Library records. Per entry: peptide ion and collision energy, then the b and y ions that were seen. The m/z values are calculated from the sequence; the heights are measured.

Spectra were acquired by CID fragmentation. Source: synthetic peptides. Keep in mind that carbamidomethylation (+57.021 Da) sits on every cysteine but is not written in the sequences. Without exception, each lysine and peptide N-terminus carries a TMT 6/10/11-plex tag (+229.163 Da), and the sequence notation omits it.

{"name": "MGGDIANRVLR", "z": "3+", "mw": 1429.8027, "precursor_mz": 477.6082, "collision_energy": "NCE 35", "peaks": {"175.119": [5, "y1"], "272.190": [1, "y4++"], "288.203": [1, "y2"], "329.211": [1, "y5++"], "361.211": [1, "b1"], "364.730": [1, "y6++"], "387.271": [2, "y3"], "421.272": [100, "y7++"], "522.777": [5, "b8++"], "535.807": [56, "y10++"], "572.311": [5, "b9++"], "590.281": [65, "b4"], "628.853": [17, "b10++"], "703.365": [3, "b5"]}}

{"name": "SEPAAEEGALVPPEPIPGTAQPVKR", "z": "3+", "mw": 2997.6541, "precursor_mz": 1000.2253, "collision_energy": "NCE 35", "peaks": {"446.245": [2, "b2"], "591.861": [8, "y9++"], "614.335": [4, "b4"], "685.372": [6, "b5"], "696.930": [6, "y11++"], "728.498": [1, "y4"], "761.451": [2, "y12++"], "809.978": [3, "y13++"], "814.414": [4, "b6"], "858.504": [100, "y14++"], "908.038": [4, "y15++"], "943.457": [2, "b7"], "1028.641": [1, "y7"], "1071.516": [7, "b9"], "1182.716": [7, "y9"], "1184.600": [11, "b10"], "1277.216": [3, "y23++"], "1283.668": [31, "b11"], "1392.852": [4, "y11"], "1618.948": [2, "y13"], "1716.001": [14, "y14"]}}

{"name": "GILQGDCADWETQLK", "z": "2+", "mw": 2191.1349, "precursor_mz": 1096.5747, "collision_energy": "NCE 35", "peaks": {"376.276": [14, "y1"], "400.276": [12, "b2"], "489.360": [14, "y2"], "513.360": [15, "b3"], "617.418": [8, "y3"], "641.418": [25, "b4"], "698.440": [6, "b5"], "718.466": [30, "y4"], "813.467": [78, "b6"], "847.509": [11, "y5"], "953.483": [2, "y14++"], "973.497": [12, "b7"], "1033.588": [100, "y6"], "1044.535": [9, "b8"], "1148.615": [14, "y7"], "1159.562": [94, "b9"], "1219.652": [9, "y8"], "1345.641": [11, "b10"], "1379.683": [52, "y9"], "1474.683": [22, "b11"], "1494.710": [6, "y10"], "1551.731": [24, "y11"], "1575.731": [4, "b12"], "1679.790": [5, "y12"], "1703.790": [8, "b13"], "1792.874": [10, "y13"], "1816.874": [12, "b14"]}}

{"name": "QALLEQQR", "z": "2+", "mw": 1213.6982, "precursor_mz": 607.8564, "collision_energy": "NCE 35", "peaks": {"175.119": [6, "y1"], "358.229": [41, "b1"], "429.266": [35, "b2"], "431.236": [71, "y3"], "542.350": [65, "b3"], "560.279": [18, "y4"], "655.434": [59, "b4"], "673.363": [29, "y5"], "784.477": [100, "b5"], "786.447": [29, "y6"], "857.484": [65, "y7"], "912.535": [29, "b6"], "1040.594": [29, "b7"]}}

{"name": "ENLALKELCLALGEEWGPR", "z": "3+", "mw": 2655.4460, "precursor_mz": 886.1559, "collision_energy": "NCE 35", "peaks": {"272.172": [1, "y2"], "329.193": [5, "y3"], "359.213": [9, "b1"], "472.235": [4, "y8++"], "473.256": [13, "b2"], "515.273": [40, "y4"], "564.363": [24, "b6++"], "586.340": [15, "b3"], "628.884": [63, "b7++"], "644.311": [3, "y11++"], "644.315": [23, "y5"], "657.377": [18, "b4"], "685.426": [36, "b8++"], "700.853": [3, "y12++"], "765.442": [32, "b9++"], "770.461": [15, "b5"], "773.358": [14, "y6"], "821.984": [34, "b10++"], "830.379": [44, "y7"], "857.502": [100, "b11++"], "914.044": [46, "b12++"], "942.555": [21, "b13++"], "943.463": [33, "y8"], "1000.545": [19, "y15++"], "1007.076": [45, "b14++"], "1014.500": [33, "y9"], "1036.064": [18, "y16++"], "1071.598": [67, "b15++"], "1092.606": [12, "y17++"], "1127.584": [18, "y10"], "1149.628": [28, "y18++"], "1164.637": [13, "b16++"], "1193.148": [5, "b17++"], "1241.674": [16, "b18++"], "1256.761": [5, "b7"], "1287.615": [27, "y11"], "1369.846": [3, "b8"], "1400.699": [13, "y12"], "1529.742": [12, "y13"]}}

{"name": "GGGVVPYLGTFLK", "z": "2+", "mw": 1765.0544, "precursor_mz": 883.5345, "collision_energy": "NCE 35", "peaks": {"287.192": [2, "b1"], "344.213": [3, "b2"], "376.276": [11, "y1"], "401.235": [15, "b3"], "489.360": [7, "y2"], "500.303": [54, "b4"], "599.371": [67, "b5"], "636.428": [8, "y3"], "696.424": [1, "b6"], "737.476": [5, "y4"], "794.497": [21, "y5"], "859.488": [8, "b7"], "907.581": [9, "y6"], "972.572": [10, "b8"], "1029.593": [3, "b9"], "1070.645": [3, "y7"], "1130.641": [4, "b10"], "1167.698": [100, "y8"], "1266.766": [15, "y9"], "1277.709": [5, "b11"], "1365.834": [2, "y10"], "1390.793": [8, "b12"], "1422.856": [1, "y11"], "1479.877": [2, "y12"]}}

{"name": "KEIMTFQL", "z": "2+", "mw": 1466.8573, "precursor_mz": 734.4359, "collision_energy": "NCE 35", "peaks": {"480.801": [10, "b4++"], "508.277": [1, "y4"], "531.325": [13, "b5++"], "587.428": [3, "b1"], "604.859": [18, "b6++"], "668.889": [100, "b7++"], "716.471": [6, "b2"], "829.555": [5, "b3"], "960.595": [7, "b4"], "1061.643": [5, "b5"], "1208.711": [6, "b6"]}}

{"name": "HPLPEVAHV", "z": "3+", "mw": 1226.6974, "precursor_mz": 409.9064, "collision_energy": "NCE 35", "peaks": {"232.645": [3, "b2++"], "289.187": [29, "b3++"], "326.182": [100, "y3"], "367.229": [18, "b1"], "425.251": [2, "y4"], "431.245": [8, "y8++"], "464.282": [2, "b2"], "487.287": [3, "b7++"], "554.293": [1, "y5"], "555.817": [2, "b8++"], "577.366": [36, "b3"], "651.346": [48, "y6"]}}

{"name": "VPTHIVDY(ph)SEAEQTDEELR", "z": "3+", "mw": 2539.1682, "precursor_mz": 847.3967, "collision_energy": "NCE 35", "peaks": {"273.648": [1, "y4++"], "288.203": [4, "y2"], "329.239": [8, "b1"], "331.161": [2, "y5++"], "332.703": [10, "b4++"], "389.245": [12, "b5++"], "417.246": [3, "y3"], "438.779": [8, "b6++"], "445.714": [3, "y7++"], "496.292": [16, "b7++"], "510.236": [2, "y8++"], "527.339": [6, "b3"], "545.754": [3, "y9++"], "546.288": [11, "y4"], "610.276": [6, "y10++"], "617.807": [16, "b8++"], "653.792": [8, "y11++"], "661.315": [18, "y5"], "664.398": [13, "b4"], "725.844": [38, "b10++"], "761.363": [41, "b11++"], "762.363": [33, "y6"], "775.306": [5, "y12++"], "777.482": [16, "b5"], "825.884": [100, "b12++"], "832.820": [25, "y13++"], "876.550": [11, "b6"], "882.354": [4, "y14++"], "890.421": [39, "y7"], "938.896": [4, "y15++"], "940.437": [7, "b14++"], "991.577": [9, "b7"], "997.951": [12, "b15++"], "1007.425": [2, "y16++"], "1019.464": [19, "y8"], "1057.949": [2, "y17++"], "1062.472": [12, "b16++"], "1090.501": [26, "y9"], "1106.476": [5, "y18++"], "1126.994": [7, "b17++"], "1183.536": [18, "b18++"], "1219.544": [7, "y10"], "1234.607": [2, "b8"], "1306.576": [7, "y11"], "1450.682": [1, "b10"], "1521.719": [2, "b11"], "1549.605": [5, "y12"], "1664.632": [6, "y13"], "1763.701": [4, "y14"]}}

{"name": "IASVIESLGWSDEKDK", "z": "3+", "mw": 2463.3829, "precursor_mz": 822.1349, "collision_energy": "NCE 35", "peaks": {"343.254": [12, "b1"], "376.276": [45, "y1"], "414.291": [11, "b2"], "424.784": [15, "y3++"], "489.305": [55, "y4++"], "491.303": [9, "y2"], "501.323": [16, "b3"], "546.819": [4, "y5++"], "590.335": [9, "y6++"], "600.392": [22, "b4"], "683.374": [13, "y7++"], "711.885": [31, "y8++"], "713.476": [24, "b5"], "768.427": [11, "y9++"], "811.943": [12, "y10++"], "842.518": [22, "b6"], "848.561": [5, "y3"], "876.464": [17, "y11++"], "929.551": [13, "b7"], "933.006": [30, "y12++"], "977.603": [8, "y4"], "982.541": [12, "y13++"], "987.551": [10, "b14++"], "1026.057": [19, "y14++"], "1042.635": [5, "b8"], "1045.065": [100, "b15++"], "1061.575": [54, "y15++"], "1092.630": [8, "y5"], "1099.656": [15, "b9"], "1179.662": [16, "y6"], "1285.735": [3, "b10"], "1365.741": [4, "y7"], "1372.767": [2, "b11"], "1422.763": [9, "y8"], "1487.794": [14, "b12"], "1535.847": [1, "y9"], "1616.837": [3, "b13"], "1622.879": [2, "y10"], "1751.922": [1, "y11"]}}

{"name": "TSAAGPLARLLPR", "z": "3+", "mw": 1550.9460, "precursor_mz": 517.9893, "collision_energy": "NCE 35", "peaks": {"175.119": [17, "y1"], "249.674": [1, "y4++"], "272.172": [30, "y2"], "327.724": [5, "y5++"], "331.218": [11, "b1"], "363.243": [6, "y6++"], "385.256": [23, "y3"], "418.250": [9, "b2"], "419.785": [4, "y7++"], "468.311": [16, "y8++"], "489.287": [67, "b3"], "496.822": [58, "y9++"], "498.340": [68, "y4"], "527.814": [31, "b9++"], "532.340": [11, "y10++"], "560.324": [34, "b4"], "567.859": [19, "y11++"], "584.356": [55, "b10++"], "611.375": [37, "y12++"], "617.346": [98, "b5"], "640.898": [100, "b11++"], "654.441": [2, "y5"], "689.424": [47, "b12++"], "714.398": [2, "b6"], "725.478": [3, "y6"], "827.482": [10, "b7"], "898.520": [5, "b8"], "935.615": [1, "y8"], "992.636": [1, "y9"], "1054.621": [1, "b9"]}}

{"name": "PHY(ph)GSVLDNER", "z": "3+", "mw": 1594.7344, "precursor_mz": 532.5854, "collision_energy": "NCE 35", "peaks": {"175.119": [13, "y1"], "232.645": [8, "b2++"], "267.119": [1, "y4++"], "304.162": [7, "y2"], "323.661": [5, "y5++"], "327.223": [2, "b1"], "354.159": [17, "b3++"], "373.196": [2, "y6++"], "382.670": [41, "b4++"], "416.712": [5, "y7++"], "418.204": [65, "y3"], "426.186": [33, "b5++"], "445.222": [8, "y8++"], "464.282": [27, "b2"], "475.720": [68, "b6++"], "566.737": [6, "y9++"], "589.776": [29, "b8++"], "635.267": [2, "y10++"], "646.315": [100, "y5"], "707.312": [5, "b3"], "711.319": [20, "b10++"], "745.384": [17, "y6"], "764.333": [5, "b4"], "832.416": [10, "y7"], "851.365": [5, "b5"], "889.437": [13, "y8"], "950.433": [9, "b6"], "1132.467": [2, "y9"]}}

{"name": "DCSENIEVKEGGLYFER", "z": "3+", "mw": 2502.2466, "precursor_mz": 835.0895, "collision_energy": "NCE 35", "peaks": {"304.162": [4, "y2"], "345.197": [16, "b1"], "451.230": [3, "y3"], "505.228": [11, "b2"], "592.260": [11, "b3"], "614.293": [11, "y4"], "664.364": [16, "y9++"], "713.898": [100, "y10++"], "721.302": [38, "b4"], "727.377": [10, "y5"], "767.403": [86, "b9++"], "778.420": [30, "y11++"], "784.399": [21, "y6"], "831.924": [1, "b10++"], "841.420": [42, "y7"], "860.435": [8, "b11++"], "888.946": [38, "b12++"], "891.983": [47, "y13++"], "945.488": [51, "b13++"], "948.429": [21, "b6"], "956.504": [5, "y14++"], "970.463": [21, "y8"], "1027.019": [29, "b14++"], "1077.472": [37, "b7"], "1080.036": [48, "y16++"], "1100.553": [21, "b15++"], "1165.075": [95, "b16++"], "1176.540": [51, "b8"], "1327.721": [14, "y9"], "1426.789": [5, "y10"], "1555.832": [4, "y11"]}}

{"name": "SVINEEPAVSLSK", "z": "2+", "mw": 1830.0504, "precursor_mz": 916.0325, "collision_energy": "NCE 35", "peaks": {"317.202": [15, "b1"], "376.276": [13, "y1"], "416.271": [29, "b2"], "417.268": [4, "y6++"], "463.308": [23, "y2"], "529.355": [26, "b3"], "530.316": [5, "y8++"], "576.392": [11, "y3"], "643.398": [25, "b4"], "663.424": [50, "y4"], "762.492": [14, "y5"], "772.440": [49, "b5"], "833.529": [7, "y6"], "901.483": [59, "b6"], "930.582": [100, "y7"], "998.536": [4, "b7"], "1059.625": [30, "y8"], "1069.573": [15, "b8"], "1168.641": [24, "b9"], "1188.667": [15, "y9"], "1255.673": [6, "b10"], "1302.710": [30, "y10"], "1368.757": [4, "b11"], "1415.794": [18, "y11"], "1455.789": [4, "b12"], "1514.863": [4, "y12"]}}